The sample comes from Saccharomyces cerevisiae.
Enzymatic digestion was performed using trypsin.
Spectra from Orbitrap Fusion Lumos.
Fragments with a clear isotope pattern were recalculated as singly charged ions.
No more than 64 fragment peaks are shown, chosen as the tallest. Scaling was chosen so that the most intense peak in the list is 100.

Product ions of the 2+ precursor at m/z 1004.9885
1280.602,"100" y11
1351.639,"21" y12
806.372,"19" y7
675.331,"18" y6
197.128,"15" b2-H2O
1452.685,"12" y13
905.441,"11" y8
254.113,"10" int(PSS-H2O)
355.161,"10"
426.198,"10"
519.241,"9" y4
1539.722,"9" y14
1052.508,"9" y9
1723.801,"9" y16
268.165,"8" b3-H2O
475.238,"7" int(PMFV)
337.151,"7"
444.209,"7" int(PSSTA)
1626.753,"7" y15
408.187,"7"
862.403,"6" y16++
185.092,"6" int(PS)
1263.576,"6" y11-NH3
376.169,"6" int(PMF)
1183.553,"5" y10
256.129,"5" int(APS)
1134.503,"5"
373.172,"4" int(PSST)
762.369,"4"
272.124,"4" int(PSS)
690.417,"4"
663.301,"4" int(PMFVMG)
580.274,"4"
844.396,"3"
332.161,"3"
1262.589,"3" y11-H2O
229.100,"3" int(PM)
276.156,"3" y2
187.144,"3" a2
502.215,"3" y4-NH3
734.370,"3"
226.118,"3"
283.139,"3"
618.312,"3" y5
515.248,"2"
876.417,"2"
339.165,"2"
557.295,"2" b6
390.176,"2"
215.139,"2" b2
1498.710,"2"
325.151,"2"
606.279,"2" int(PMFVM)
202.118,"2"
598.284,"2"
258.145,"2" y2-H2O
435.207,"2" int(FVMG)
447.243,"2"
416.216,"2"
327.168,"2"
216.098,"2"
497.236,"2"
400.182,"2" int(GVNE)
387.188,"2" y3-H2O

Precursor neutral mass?
Applying (m/z − 1.00728) × 2 yields 2007.962 Da.

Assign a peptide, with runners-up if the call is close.
ITAPSSTAPMFVMGVNEEK
Chance of being right: 99%

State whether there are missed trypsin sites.
Count: 0.

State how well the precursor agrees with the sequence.
The expected m/z is 1004.9896, making the error -1.0 ppm.

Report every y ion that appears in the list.
y2, y4, y5, y6, y7, y8, y9, y10, y11, y12, y13, y14, y15 and y16.

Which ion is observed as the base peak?
m/z 1280.602, ion y11, the last 11 residues (PMFVMGVNEEK), charge 1+.